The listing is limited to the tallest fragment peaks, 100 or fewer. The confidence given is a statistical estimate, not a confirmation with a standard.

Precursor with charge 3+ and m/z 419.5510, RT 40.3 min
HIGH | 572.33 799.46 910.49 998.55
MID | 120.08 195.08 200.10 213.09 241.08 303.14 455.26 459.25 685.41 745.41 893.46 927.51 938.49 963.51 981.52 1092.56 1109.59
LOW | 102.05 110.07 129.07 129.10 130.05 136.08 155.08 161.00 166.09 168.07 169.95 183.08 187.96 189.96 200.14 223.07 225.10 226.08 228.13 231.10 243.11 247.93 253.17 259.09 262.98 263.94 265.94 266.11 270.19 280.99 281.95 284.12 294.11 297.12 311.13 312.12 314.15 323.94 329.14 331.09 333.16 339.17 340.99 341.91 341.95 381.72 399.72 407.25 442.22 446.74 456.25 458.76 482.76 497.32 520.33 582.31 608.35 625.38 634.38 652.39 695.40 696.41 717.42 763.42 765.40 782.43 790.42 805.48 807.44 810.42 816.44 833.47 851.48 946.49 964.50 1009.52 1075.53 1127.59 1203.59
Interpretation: EEAQNLIRHF
Probability: 0.99
Calculated monoisotopic mass: 1255.6309 Da; Error: +0.2 ppm; Intensity explained: 59%; Bond coverage: 9 of 9; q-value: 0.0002; Protein match: ATP-dependent DNA helicase Q5 (RECQL5, O94762); Location: 961-970; Protein's organism: Homo sapiens; Residues whose order the peaks leave open: none
Ions assigned: {"a1": 102.05, "immonium H": 110.07, "immonium F": 120.08, "y1": 166.09, "AQ internal": 200.10, "NL-28 internal": 200.14, "NL internal": 228.13, "a2": 231.10, "b2-18": 241.08, "QN internal": 243.11, "b2": 259.09, "IR internal": 270.19, "y2": 303.14, "EAQ-18 internal": 311.13, "b3-18": 312.12, "AQN internal": 314.15, "EAQ internal": 329.14, "IRH internal": 407.25, "y3-17": 442.22, "y3": 459.25, "NLIR internal": 497.32, "LIRH internal": 520.33, "y4": 572.33, "y5": 685.41, "y6-17": 782.43, "y6": 799.46, "y7-17": 910.49, "y7": 927.51, "y8-17": 981.52, "y8": 998.55, "y9-18": 1109.59, "y9": 1127.59}

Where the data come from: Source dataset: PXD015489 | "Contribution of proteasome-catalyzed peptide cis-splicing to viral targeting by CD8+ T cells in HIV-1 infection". Biological source: Homo sapiens. Experimental condition: strain: C8166; material: T cell line cells; treatment: uninfected; extract: HLA class I-bound peptides (W6/32 immunoprecipitation). Data were acquired on peptides that had not been treated with a protease. These spectra were measured on Orbitrap Fusion Lumos.